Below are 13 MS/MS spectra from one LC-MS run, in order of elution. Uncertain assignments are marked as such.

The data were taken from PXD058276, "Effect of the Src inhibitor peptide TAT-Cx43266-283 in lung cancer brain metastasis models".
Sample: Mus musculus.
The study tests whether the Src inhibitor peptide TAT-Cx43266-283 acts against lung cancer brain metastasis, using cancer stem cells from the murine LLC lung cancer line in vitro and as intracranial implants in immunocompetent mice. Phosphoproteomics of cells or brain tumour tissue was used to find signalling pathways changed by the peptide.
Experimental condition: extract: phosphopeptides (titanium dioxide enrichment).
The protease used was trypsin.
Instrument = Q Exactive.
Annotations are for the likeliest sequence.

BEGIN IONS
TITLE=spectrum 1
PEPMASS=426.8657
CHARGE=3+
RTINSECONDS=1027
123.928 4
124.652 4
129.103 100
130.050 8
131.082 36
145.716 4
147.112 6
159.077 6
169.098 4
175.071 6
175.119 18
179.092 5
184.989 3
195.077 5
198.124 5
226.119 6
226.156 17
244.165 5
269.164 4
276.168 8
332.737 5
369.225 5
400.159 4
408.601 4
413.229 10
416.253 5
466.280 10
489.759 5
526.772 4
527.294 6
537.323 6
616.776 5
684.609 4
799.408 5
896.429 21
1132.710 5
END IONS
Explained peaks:
  175.119 y(1)+
  276.168 y(2)+
  413.229 y(3)+
  799.408 y(7)+
  198.124 b(2)-H3PO4+
Sequence: KS(+79.97)PSADSIHTR, probability 75%; KSPS(+79.97)ADSIHTR, probability 10%
The fragments leave the site open.
Precursor neutral mass: 1277.575 Da

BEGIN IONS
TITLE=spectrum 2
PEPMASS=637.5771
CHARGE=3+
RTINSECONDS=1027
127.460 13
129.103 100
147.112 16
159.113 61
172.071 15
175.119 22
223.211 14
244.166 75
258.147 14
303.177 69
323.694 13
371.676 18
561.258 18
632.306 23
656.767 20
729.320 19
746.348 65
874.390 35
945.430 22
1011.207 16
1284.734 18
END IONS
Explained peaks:
  175.119 y(1)+
  303.177 y(2)+
  561.258 y(4)+
  632.306 y(5)+
  746.348 y(6)+
  874.390 y(7)+
  945.430 y(8)+
  729.320 y(6)-NH3+
Sequence: S(+79.97)VS(+79.97)HGSNHAQNAEEQR, probability 30%; SVS(+79.97)HGS(+79.97)NHAQNAEEQR, probability 30%; S(+79.97)VSHGS(+79.97)NHAQNAEEQR, probability 25%
The fragments leave the site open.
Precursor neutral mass: 1909.709 Da

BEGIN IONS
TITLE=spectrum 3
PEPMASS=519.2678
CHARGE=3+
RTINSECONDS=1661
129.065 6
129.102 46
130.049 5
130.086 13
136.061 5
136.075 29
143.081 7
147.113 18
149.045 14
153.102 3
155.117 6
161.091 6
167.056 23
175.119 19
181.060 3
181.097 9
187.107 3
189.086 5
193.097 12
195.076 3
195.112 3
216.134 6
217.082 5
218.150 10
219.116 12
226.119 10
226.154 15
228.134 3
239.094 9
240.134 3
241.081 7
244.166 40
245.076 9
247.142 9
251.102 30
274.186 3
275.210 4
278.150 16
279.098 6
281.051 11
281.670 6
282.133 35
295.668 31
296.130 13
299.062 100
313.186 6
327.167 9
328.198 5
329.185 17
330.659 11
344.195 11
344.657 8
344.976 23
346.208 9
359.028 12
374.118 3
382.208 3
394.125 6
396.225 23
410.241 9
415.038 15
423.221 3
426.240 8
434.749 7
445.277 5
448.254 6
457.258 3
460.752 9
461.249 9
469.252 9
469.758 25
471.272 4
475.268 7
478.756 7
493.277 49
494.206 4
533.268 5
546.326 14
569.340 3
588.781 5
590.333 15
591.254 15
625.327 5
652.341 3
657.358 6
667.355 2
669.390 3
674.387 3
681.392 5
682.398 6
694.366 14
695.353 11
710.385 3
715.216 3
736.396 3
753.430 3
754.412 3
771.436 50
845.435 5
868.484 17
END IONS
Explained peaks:
  147.113 y(1)+
  218.150 y(2)+
  346.208 y(3)+
  445.277 y(4)+
  546.326 y(5)+
  674.387 y(6)+
  771.436 y(7)+
  868.484 y(8)+
  434.749 y(8)++
  216.134 b(2)+
  494.206 b(4)+
  591.254 b(5)+
  296.130 b(5)++
  344.657 b(6)++
  129.102 y(1)-H2O+
  130.086 y(1)-NH3+
  328.198 y(3)-H2O+
  329.185 y(3)-NH3+
  657.358 y(6)-NH3+
  753.430 y(7)-H2O+
  754.412 y(7)-NH3+
  426.240 y(8)-NH3++
  396.225 b(4)-H3PO4+
  239.094 b(4)-NH3++
  493.277 b(5)-H3PO4+
  247.142 b(5)-H3PO4++
  590.333 b(6)-H3PO4+
  295.668 b(6)-H3PO4++
  344.195 b(7)-H3PO4++
  327.167 internal PQT
  625.327 internal PQTVQA
Sequence: SKT(+79.97)PPPPPQTVQAK, probability 90%; S(+79.97)KTPPPPPQTVQAK, probability 5%
The fragments leave the site open.
PTMs: phosphorylation on T3 | Theoretical neutral mass: 1554.7807 Da | Backbone bonds with an ion: 11 of 13 | Precursor neutral mass: 1554.782 Da

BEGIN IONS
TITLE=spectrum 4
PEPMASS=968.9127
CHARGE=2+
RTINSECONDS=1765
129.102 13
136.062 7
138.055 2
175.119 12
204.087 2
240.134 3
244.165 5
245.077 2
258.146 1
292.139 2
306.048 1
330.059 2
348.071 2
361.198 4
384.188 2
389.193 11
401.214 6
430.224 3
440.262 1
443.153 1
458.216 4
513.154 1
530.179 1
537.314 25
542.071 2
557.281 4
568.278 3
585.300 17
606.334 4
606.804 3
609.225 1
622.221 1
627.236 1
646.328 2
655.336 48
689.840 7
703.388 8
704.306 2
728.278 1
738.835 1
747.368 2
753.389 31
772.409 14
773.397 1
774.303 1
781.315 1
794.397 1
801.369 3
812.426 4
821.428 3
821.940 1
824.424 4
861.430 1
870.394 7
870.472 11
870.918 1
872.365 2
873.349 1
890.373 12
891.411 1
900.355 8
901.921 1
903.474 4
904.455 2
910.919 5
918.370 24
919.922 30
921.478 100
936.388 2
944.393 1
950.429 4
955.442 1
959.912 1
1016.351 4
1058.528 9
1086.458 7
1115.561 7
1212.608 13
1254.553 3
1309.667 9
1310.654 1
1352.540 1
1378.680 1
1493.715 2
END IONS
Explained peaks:
  175.119 y(1)+
  401.214 y(3)+
  585.300 y(5)+
  753.389 y(7)+
  824.424 y(8)+
  921.478 y(9)+
  1058.528 y(10)+
  1115.561 y(11)+
  1212.608 y(12)+
  606.804 y(12)++
  1309.667 y(13)+
  655.336 y(13)++
  738.835 y(14)++
  1016.351 b(10)+
  1352.540 b(14)+
  384.188 y(3)-NH3+
  568.278 y(5)-NH3+
  903.474 y(9)-H2O+
  904.455 y(9)-NH3+
  646.328 y(13)-H2O++
  1378.680 y(14)-H3PO4+
  689.840 y(14)-H3PO4++
  1493.715 y(15)-H3PO4+
  747.368 y(15)-H3PO4++
  891.411 y(18)-H3PO4++
  443.153 b(5)-H2O+
  530.179 b(6)-H3PO4+
  627.236 b(7)-H3PO4+
  781.315 b(9)-H3PO4+
  918.370 b(10)-H3PO4+
  1086.458 b(12)-H3PO4+
  1254.553 b(14)-H3PO4+
  873.349 b(18)-NH3++
  919.922 precursor-H3PO4++
  959.912 precursor-H2O++
  240.134 internal APA
  292.139 internal PGH
  389.193 internal PPGH
  557.281 internal PPGHPA
Sequence: GSNSDS(+79.97)PPGHPAPAPSPER, probability 99%
PTMs: phosphorylation on S6 | Theoretical neutral mass: 1935.8112 Da | Backbone bonds with an ion: 11 of 18 | Precursor neutral mass: 1935.811 Da

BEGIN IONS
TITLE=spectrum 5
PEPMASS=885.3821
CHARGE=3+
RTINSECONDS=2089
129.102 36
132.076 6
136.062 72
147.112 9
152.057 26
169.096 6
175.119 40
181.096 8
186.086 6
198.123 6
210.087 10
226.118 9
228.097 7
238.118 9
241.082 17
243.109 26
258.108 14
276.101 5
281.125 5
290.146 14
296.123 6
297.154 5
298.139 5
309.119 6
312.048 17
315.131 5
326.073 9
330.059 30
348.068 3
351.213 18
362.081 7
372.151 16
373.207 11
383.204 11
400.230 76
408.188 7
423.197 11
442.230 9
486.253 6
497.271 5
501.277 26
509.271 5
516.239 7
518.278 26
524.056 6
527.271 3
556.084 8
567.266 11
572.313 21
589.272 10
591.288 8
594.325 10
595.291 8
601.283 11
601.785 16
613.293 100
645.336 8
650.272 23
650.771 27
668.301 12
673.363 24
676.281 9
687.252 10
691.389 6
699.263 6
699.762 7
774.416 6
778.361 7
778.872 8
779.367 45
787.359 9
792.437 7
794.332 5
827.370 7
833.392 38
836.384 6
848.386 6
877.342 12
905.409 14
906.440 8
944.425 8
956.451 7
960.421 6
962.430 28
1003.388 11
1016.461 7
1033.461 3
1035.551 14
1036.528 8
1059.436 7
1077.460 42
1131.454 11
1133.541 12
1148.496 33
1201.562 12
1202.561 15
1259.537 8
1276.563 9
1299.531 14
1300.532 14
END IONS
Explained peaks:
  175.119 y(1)+
  400.230 y(3)+
  501.277 y(4)+
  572.313 y(5)+
  673.363 y(6)+
  833.392 y(7)+
  962.430 y(8)+
  1077.460 y(9)+
  1148.496 y(10)+
  1276.563 y(11)+
  326.073 b(3)+
  676.281 b(6)+
  1016.461 b(10)+
  383.204 y(3)-NH3+
  944.425 y(8)-H2O+
  1259.537 y(11)-NH3+
  228.097 b(3)-H3PO4+
  315.131 internal QAD
  351.213 internal PPR
  442.230 internal PGSVT
Sequence: SGT(+79.97)PPRPGSVTNM(+15.99)QADEC(+57.02)TATPQR, probability 65%; S(+79.97)GTPPRPGSVTNM(+15.99)QADEC(+57.02)TATPQR, probability 30%
The fragments leave the site open.
Precursor neutral mass: 2653.124 Da

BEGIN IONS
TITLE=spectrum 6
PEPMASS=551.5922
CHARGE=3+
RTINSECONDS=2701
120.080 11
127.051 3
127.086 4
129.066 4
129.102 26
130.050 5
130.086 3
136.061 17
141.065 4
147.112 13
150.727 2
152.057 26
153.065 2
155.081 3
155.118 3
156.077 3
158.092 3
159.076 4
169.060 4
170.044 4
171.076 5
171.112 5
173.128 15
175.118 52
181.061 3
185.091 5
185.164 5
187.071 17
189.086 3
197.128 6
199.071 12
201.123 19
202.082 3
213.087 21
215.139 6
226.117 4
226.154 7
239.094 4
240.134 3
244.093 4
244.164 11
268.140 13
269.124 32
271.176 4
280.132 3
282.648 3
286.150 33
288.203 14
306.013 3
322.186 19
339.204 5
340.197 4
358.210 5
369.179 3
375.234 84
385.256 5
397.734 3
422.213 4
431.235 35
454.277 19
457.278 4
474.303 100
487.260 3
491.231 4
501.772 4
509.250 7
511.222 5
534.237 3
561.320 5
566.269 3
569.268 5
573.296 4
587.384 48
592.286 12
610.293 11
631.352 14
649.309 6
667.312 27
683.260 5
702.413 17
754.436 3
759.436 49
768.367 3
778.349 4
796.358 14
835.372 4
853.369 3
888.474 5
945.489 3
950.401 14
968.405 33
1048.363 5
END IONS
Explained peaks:
  175.118 y(1)+
  288.203 y(2)+
  375.234 y(3)+
  474.303 y(4)+
  587.384 y(5)+
  702.413 y(6)+
  759.436 y(7)+
  888.474 y(8)+
  945.489 y(9)+
  286.150 b(2)+
  158.092 y(1)-NH3+
  271.176 y(2)-NH3+
  358.210 y(3)-NH3+
  457.278 y(4)-NH3+
  268.140 b(2)-H2O+
  269.124 b(2)-NH3+
  422.213 b(4)-H2O+
  509.250 b(5)-H3PO4+
  610.293 b(6)-H3PO4+
  667.312 b(7)-H3PO4+
  796.358 b(8)-H3PO4+
  968.405 b(10)-H3PO4+
  1048.363 b(10)-H2O+
  127.086 internal PG-CO
  141.065 internal TG-H2O
  155.081 internal PG
  159.076 internal TG
  169.060 internal GE-H2O
  173.128 internal SL-CO
  187.071 internal GE
  201.123 internal SL
  244.093 internal GEG
Sequence: ERPGS(+79.97)TGEGDLVSLR, probability 80%; ERPGST(+79.97)GEGDLVSLR, probability 20%
The fragments leave the site open.
Precursor neutral mass: 1651.755 Da

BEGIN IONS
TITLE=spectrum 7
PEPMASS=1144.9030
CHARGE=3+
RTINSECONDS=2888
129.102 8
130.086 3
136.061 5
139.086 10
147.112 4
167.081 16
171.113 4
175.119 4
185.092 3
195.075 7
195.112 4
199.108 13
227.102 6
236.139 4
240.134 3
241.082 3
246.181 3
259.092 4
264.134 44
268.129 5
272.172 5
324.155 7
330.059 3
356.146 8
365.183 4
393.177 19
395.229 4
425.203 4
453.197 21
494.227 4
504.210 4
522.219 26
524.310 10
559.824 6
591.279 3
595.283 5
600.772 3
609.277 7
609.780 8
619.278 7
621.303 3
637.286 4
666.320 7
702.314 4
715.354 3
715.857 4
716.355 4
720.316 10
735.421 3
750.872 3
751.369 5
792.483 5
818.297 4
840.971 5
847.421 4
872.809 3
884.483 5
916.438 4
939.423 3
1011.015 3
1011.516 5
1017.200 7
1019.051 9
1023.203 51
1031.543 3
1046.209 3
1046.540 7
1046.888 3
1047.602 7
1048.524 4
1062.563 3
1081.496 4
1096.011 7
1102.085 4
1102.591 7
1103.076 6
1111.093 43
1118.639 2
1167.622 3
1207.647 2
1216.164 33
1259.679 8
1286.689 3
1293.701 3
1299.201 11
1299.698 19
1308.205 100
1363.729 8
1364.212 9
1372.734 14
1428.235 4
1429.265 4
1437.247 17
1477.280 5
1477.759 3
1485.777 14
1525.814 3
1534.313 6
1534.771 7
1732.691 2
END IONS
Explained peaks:
  175.119 y(1)+
  272.172 y(2)+
  792.483 y(7)+
  1047.602 y(10)+
  524.310 y(10)++
  1118.639 y(11)+
  559.824 y(11)++
  735.421 y(14)++
  840.971 y(16)++
  884.483 y(17)++
  1019.051 y(20)++
  1062.563 y(21)++
  1111.093 y(22)++
  1216.164 y(24)++
  1259.679 y(25)++
  1308.205 y(26)++
  1372.734 y(27)++
  1437.247 y(28)++
  1485.777 y(29)++
  1534.313 y(30)++
  1023.203 y(30)+++
  199.108 b(2)+
  818.297 b(7)+
  1102.085 y(22)-H2O++
  1102.591 y(22)-NH3++
  1207.647 y(24)-NH3++
  1299.201 y(26)-H2O++
  1299.698 y(26)-NH3++
  1363.729 y(27)-H2O++
  1364.212 y(27)-NH3++
  1428.235 y(28)-H2O++
  268.129 b(3)-H3PO4+
  365.183 b(4)-H3PO4+
  591.279 b(6)-H3PO4+
  720.316 b(7)-H3PO4+
  171.113 a(2)+
  167.081 internal PS-H2O
  185.092 internal PS
  195.112 internal PP
  227.102 internal PE
  240.134 internal APA
  241.082 internal EE-H2O
  259.092 internal EE
  324.155 internal PPE
  356.146 internal PEE
  395.229 internal PSPL
  453.197 internal PPEE
  637.286 internal PPEEPS
Sequence: TPS(+79.97)PPEEPSPLPSPTASPNHTLAPASPAPVRPR, probability 95%
PTMs: phosphorylation on S3 | Theoretical neutral mass: 3431.6875 Da | Backbone bonds with an ion: 19 of 32 | Precursor neutral mass: 3431.687 Da

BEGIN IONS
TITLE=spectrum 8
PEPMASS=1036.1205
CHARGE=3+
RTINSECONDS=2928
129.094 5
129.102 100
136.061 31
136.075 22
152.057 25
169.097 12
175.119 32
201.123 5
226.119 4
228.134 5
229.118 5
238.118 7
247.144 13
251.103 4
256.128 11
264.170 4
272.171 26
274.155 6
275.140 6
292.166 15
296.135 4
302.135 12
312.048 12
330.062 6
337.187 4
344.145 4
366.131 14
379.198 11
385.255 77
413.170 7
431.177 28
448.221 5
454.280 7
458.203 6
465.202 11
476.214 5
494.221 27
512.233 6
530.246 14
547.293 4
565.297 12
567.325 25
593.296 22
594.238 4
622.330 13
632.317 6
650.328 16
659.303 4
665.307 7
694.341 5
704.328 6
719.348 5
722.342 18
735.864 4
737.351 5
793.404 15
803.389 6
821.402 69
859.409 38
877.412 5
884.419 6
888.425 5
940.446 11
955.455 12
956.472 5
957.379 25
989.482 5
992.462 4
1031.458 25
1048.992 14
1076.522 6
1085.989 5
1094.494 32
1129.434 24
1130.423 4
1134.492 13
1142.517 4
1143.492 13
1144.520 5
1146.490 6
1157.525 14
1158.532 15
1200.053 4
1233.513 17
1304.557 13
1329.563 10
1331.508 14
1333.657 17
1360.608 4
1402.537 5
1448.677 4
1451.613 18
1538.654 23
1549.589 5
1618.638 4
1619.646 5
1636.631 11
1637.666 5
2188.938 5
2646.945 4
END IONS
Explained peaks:
  175.119 y(1)+
  385.255 y(3)+
  957.379 y(8)+
  1129.434 y(10)+
  1331.508 y(12)+
  1402.537 y(13)+
  1549.589 y(14)+
  1636.631 y(15)+
  2188.938 y(21)+
  1143.492 y(22)++
  292.166 b(2)+
  379.198 b(3)+
  494.221 b(4)+
  593.296 b(5)+
  722.342 b(6)+
  821.402 b(7)+
  989.482 b(9)+
  1076.522 b(10)+
  1333.657 b(13)+
  735.864 b(14)++
  888.425 b(17)++
  454.280 y(4)-H3PO4+
  859.409 y(8)-H3PO4+
  1031.458 y(10)-H3PO4+
  1146.490 y(11)-H3PO4+
  1233.513 y(12)-H3PO4+
  1304.557 y(13)-H3PO4+
  1451.613 y(14)-H3PO4+
  1538.654 y(15)-H3PO4+
  1618.638 y(15)-H2O+
  1094.494 y(22)-H3PO4++
  1134.492 y(22)-H2O++
  274.155 b(2)-H2O+
  275.140 b(2)-NH3+
  476.214 b(4)-H2O+
  704.328 b(6)-H2O+
  803.389 b(7)-H2O+
  530.246 b(10)-NH3++
  264.170 a(2)+
  565.297 a(5)+
  694.341 a(6)+
  793.404 a(7)+
  169.097 internal PA
  201.123 internal VT
  229.118 internal VE
  238.118 internal PAS-H2O
  251.103 internal YS
  256.128 internal PAS
  296.135 internal TGH
  302.135 internal SDV
  344.145 internal DVE
  366.131 internal YSD
  431.177 internal SDVE
  136.075 immonium Y
  1619.646 y(15)-H2O+ isotope
Sequence: KYSDVEVPASVTGHSFASDGDSGTC(+57.02)S(+79.97)PLR, probability 50%; KYSDVEVPASVTGHSFASDGDS(+79.97)GTC(+57.02)SPLR, probability 25%; KYSDVEVPASVTGHSFASDGDSGT(+79.97)C(+57.02)SPLR, probability 20%
The fragments leave the site open.
Precursor neutral mass: 3105.340 Da

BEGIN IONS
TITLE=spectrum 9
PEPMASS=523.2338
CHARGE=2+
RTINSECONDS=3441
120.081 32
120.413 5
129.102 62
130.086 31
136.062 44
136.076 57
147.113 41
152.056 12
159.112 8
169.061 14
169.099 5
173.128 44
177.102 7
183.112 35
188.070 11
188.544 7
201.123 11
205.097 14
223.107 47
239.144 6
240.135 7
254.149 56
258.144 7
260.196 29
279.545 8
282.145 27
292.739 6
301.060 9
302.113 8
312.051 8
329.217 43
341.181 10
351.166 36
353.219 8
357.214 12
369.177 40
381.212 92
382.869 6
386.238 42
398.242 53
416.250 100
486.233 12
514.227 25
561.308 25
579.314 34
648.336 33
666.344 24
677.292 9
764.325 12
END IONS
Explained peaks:
  147.113 y(1)+
  260.196 y(2)+
  514.227 y(4)+
  677.292 y(5)+
  764.325 y(6)+
  169.061 b(2)+
  282.145 b(3)+
  369.177 b(4)+
  129.102 y(1)-H2O+
  130.086 y(1)-NH3+
  329.217 y(3)-H3PO4+
  416.250 y(4)-H3PO4+
  579.314 y(5)-H3PO4+
  666.344 y(6)-H3PO4+
  351.166 b(4)-H2O+
  254.149 a(3)+
  341.181 a(4)+
  173.128 internal LS-CO
  183.112 internal LS-H2O
  201.123 internal LS
  240.135 internal GLS-H2O
  258.144 internal GLS
  136.076 immonium Y
Sequence: (-17.03)-QGLSYSS(+79.97)LK, probability 95%
PTMs: cyclisation to pyroglutamate on the N-terminus and phosphorylation on S7 | Theoretical neutral mass: 1044.4529 Da | Backbone bonds with an ion: 6 of 8 | Precursor neutral mass: 1044.453 Da

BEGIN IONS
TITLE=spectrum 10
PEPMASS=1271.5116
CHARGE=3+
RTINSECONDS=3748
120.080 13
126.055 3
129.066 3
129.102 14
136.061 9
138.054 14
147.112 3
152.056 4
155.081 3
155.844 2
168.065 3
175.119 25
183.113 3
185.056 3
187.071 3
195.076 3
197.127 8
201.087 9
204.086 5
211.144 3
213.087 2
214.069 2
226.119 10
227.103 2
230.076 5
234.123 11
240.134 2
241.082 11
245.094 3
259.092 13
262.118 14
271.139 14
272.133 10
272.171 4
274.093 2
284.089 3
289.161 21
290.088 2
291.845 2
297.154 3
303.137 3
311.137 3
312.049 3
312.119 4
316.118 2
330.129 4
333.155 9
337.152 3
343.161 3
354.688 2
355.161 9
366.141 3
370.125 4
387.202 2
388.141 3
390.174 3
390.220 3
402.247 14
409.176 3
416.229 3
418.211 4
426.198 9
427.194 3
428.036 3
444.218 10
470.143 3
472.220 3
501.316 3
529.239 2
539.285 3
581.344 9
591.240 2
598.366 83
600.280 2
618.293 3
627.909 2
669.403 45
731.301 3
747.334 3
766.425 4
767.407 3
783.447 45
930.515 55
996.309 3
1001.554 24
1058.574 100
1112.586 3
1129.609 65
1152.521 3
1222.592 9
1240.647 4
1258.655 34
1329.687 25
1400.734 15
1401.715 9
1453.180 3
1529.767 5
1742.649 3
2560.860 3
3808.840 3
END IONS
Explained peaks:
  175.119 y(1)+
  289.161 y(2)+
  402.247 y(3)+
  501.316 y(4)+
  598.366 y(5)+
  669.403 y(6)+
  783.447 y(7)+
  930.515 y(8)+
  1001.554 y(9)+
  1058.574 y(10)+
  1129.609 y(11)+
  1258.655 y(12)+
  1329.687 y(13)+
  1400.734 y(14)+
  1529.767 y(15)+
  271.139 b(3)+
  418.211 b(4)+
  618.293 b(6)+
  747.334 b(7)+
  272.133 y(2)-NH3+
  581.344 y(5)-NH3+
  766.425 y(7)-NH3+
  1112.586 y(11)-NH3+
  1240.647 y(12)-H2O+
  472.220 b(5)-NH3+
  600.280 b(6)-H2O+
  129.102 a(2)+
  129.066 internal AG
  187.071 internal GE
  197.127 internal PV
  201.087 internal AE
  227.103 internal EP
  234.123 internal NF-CO
  241.082 internal EE-H2O
  245.094 internal PM(+15.99)
  259.092 internal EE
  262.118 internal NF
  312.119 internal AEE-H2O
  330.129 internal AEE
  333.155 internal NFA
  343.161 internal AAEA
  390.174 internal GAFN
  120.080 immonium F
Sequence: GVNFAEEPM(+15.99)RS(+79.97)DS(+79.97)ENGEEEEAAEAGAFNAPVINR, probability 90%
PTMs: oxidation on M9, phosphorylation on S11 and phosphorylation on S13 | Theoretical neutral mass: 3811.5346 Da | Backbone bonds with an ion: 19 of 33 | Precursor neutral mass: 3811.513 Da

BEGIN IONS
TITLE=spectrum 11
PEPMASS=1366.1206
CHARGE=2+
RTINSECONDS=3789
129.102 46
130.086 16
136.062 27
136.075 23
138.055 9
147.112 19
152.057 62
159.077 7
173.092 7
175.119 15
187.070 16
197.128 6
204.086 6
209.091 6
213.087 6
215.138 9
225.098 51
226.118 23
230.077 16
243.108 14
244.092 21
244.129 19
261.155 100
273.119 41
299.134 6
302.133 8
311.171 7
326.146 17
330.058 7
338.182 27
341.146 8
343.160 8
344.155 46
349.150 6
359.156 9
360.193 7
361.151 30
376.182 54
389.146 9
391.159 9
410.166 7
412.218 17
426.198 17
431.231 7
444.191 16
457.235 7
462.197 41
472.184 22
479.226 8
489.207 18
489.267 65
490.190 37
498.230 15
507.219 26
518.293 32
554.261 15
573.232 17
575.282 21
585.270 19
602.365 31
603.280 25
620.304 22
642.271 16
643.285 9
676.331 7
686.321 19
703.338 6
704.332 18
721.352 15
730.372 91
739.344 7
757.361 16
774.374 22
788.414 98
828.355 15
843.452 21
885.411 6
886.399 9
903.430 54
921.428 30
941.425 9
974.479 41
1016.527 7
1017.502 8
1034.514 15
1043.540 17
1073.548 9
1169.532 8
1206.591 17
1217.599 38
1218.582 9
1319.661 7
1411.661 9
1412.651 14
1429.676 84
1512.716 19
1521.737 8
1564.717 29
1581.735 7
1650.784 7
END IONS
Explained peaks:
  147.112 y(1)+
  261.155 y(2)+
  376.182 y(3)+
  489.267 y(4)+
  788.414 y(7)+
  903.430 y(8)+
  974.479 y(9)+
  1073.548 y(10)+
  1217.599 y(12)+
  1429.676 y(14)+
  159.077 b(2)+
  273.119 b(3)+
  344.155 b(4)+
  507.219 b(5)+
  620.304 b(6)+
  721.352 b(7)+
  921.428 b(9)+
  1034.514 b(10)+
  129.102 y(1)-H2O+
  130.086 y(1)-NH3+
  244.129 y(2)-NH3+
  359.156 y(3)-NH3+
  1411.661 y(14)-H2O+
  1412.651 y(14)-NH3+
  1512.716 y(15)-H3PO4+
  326.146 b(4)-H2O+
  489.207 b(5)-H2O+
  490.190 b(5)-NH3+
  603.280 b(6)-NH3+
  703.338 b(7)-H2O+
  704.332 b(7)-NH3+
  774.374 b(8)-H2O+
  479.226 a(5)+
  173.092 internal TA
  187.070 internal AD
  197.128 internal LT-H2O
  213.087 internal PD
  215.138 internal LT
  230.077 internal DN
  243.108 internal GNA
  244.092 internal ADG
  302.133 internal TAE
  343.160 internal LDN
  349.150 internal NAY
  136.075 immonium Y
Sequence: TGNAYLTAELST(+79.97)PDGSVADGEILDNK, probability 85%; TGNAYLTAELS(+79.97)TPDGSVADGEILDNK, probability 15%
The fragments leave the site open.
PTMs: phosphorylation on T12 | Theoretical neutral mass: 2730.2273 Da | Backbone bonds with an ion: 18 of 25 | Precursor neutral mass: 2730.227 Da

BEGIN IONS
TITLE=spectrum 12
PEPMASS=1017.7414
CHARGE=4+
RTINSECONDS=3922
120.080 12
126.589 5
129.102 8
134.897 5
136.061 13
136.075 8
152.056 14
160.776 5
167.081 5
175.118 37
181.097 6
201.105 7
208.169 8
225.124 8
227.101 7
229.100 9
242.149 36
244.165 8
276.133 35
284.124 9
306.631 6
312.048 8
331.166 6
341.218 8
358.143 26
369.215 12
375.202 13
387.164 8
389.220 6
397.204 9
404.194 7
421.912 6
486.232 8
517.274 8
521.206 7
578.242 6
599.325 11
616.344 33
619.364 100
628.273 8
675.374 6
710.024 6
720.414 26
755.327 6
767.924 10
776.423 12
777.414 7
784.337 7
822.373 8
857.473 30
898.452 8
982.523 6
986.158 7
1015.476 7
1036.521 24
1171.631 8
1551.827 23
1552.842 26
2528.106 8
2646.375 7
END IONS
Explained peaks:
  175.118 y(1)+
  619.364 y(5)+
  720.414 y(6)+
  857.473 y(7)+
  1171.631 y(10)+
  1551.827 y(14)+
  776.423 y(14)++
  1036.521 y(18)++
  242.149 b(2)+
  389.220 b(3)+
  517.274 b(4)+
  616.344 b(5)+
  675.374 y(12)-H2O++
  225.124 b(2)-NH3+
  599.325 b(5)-NH3+
  201.105 internal PM-CO
  227.101 internal PE
  229.100 internal PM
  276.133 internal QF
  284.124 internal PEG
  358.143 internal PME
  375.202 internal FQV
  397.204 internal PEGL
  404.194 internal QFQ
  521.206 internal PMEY
  628.273 internal PEGLC(+57.02)A
  120.080 immonium F
  136.075 immonium Y
  1552.842 y(14)+ isotope
Sequence: LQFQVPEGLC(+57.02)ASS(+79.97)PTLTSPMEYPSPVNSLHTPPLHR, probability 40%; LQFQVPEGLC(+57.02)ASSPTLTS(+79.97)PMEYPSPVNSLHTPPLHR, probability 35%; LQFQVPEGLC(+57.02)AS(+79.97)SPTLTSPMEYPSPVNSLHTPPLHR, probability 10%
The fragments leave the site open.
Precursor neutral mass: 4066.936 Da

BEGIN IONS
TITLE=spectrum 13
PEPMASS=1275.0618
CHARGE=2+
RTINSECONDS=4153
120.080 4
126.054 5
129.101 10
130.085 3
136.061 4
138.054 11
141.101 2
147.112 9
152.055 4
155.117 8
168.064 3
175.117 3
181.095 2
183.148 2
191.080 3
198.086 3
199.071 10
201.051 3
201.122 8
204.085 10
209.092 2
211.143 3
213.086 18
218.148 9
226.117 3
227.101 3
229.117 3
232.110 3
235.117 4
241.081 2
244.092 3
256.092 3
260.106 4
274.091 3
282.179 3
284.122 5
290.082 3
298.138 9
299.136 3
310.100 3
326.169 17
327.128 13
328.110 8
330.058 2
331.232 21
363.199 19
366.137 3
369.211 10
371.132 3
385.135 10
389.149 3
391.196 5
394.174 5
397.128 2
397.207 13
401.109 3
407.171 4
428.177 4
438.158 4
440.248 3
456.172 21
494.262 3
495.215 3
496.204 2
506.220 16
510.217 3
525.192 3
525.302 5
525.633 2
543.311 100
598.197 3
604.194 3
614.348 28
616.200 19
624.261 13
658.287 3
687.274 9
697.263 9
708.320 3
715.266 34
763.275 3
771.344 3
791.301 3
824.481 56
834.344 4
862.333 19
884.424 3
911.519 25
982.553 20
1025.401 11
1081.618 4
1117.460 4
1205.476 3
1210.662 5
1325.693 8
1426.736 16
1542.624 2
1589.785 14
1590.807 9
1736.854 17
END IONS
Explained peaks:
  147.112 y(1)+
  218.148 y(2)+
  331.232 y(3)+
  543.311 y(5)+
  614.348 y(6)+
  824.481 y(8)+
  911.519 y(9)+
  982.553 y(10)+
  1081.618 y(11)+
  1210.662 y(12)+
  1325.693 y(13)+
  1426.736 y(14)+
  1589.785 y(15)+
  1736.854 y(16)+
  129.101 y(1)-H2O+
  130.085 y(1)-NH3+
  201.122 y(2)-NH3+
  525.302 y(5)-H2O+
  198.086 b(3)-H3PO4+
  327.128 b(4)-H3PO4+
  456.172 b(5)-H3PO4+
  616.200 b(6)-H3PO4+
  715.266 b(7)-H3PO4+
  862.333 b(8)-H3PO4+
  1025.401 b(9)-H3PO4+
  183.148 internal PL-CO
  211.143 internal PL
  213.086 internal PD
  229.117 internal EV
  232.110 internal C(+57.02)V-CO
  260.106 internal C(+57.02)V
  282.179 internal PLA
  284.122 internal APD
  326.169 internal PDL
  369.211 internal ASPL
  389.149 internal EC(+57.02)V
  397.207 internal LAPD
  407.171 internal C(+57.02)VF
  494.262 internal PLAPD
  120.080 immonium F
Sequence: AGS(+79.97)EEC(+57.02)VFYTDEVASPLAPDLAK, probability 99%
PTMs: phosphorylation on S3 and carbamidomethylation on C6 | Theoretical neutral mass: 2548.1081 Da | Backbone bonds with an ion: 14 of 22 | Precursor neutral mass: 2548.109 Da